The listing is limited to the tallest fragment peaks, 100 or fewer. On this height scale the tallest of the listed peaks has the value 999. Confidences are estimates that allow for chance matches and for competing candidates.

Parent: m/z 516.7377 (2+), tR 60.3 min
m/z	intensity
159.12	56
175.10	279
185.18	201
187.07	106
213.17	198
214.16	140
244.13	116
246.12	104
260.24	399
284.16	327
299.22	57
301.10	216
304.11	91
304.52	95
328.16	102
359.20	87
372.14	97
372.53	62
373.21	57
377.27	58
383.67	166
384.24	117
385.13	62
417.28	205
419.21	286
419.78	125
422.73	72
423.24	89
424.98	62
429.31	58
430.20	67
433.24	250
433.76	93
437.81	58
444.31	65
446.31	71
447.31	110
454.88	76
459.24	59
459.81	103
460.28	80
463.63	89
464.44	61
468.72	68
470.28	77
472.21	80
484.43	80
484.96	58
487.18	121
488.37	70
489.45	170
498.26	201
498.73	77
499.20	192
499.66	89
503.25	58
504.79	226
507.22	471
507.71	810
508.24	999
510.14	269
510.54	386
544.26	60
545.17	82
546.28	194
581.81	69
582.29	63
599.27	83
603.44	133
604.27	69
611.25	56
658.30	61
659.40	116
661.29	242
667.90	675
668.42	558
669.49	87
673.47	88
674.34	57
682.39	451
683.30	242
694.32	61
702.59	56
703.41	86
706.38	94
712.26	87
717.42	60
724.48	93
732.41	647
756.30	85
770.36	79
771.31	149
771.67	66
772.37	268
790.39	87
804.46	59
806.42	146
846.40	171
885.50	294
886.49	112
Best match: WNADELER
P(correct): 0.99
Error: -6.2 ppm; Bonds covered: 7 of 7; Source protein: Uncharacterized protein (AB1Y20_004736, A0AB34J139); Position in protein: 219-226; Protein's organism: Prymnesium parvum; Order taken from the database: none
Fragment matches: {"175.10": "y1", "304.11": "y2", "417.28": "y3", "546.28": "y4", "661.29": "y5", "732.41": "y6", "846.40": "y7", "301.10": "b2", "372.14": "b3", "487.18": "b4", "284.16": "b2-17", "712.26": "b6-17", "507.71": "precursor-18^2"}

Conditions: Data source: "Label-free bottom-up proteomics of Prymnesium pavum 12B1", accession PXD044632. Sample organism: Prymnesium parvum. The sample: strain: 12B1; material: lyophilized cell pellet; extract: tryptic peptides (urea/SDS lysate). Proteins were cut into peptides with trypsin. Data were collected with CID fragmentation on Orbitrap Fusion. Fragment tolerance: 0.5 m/z.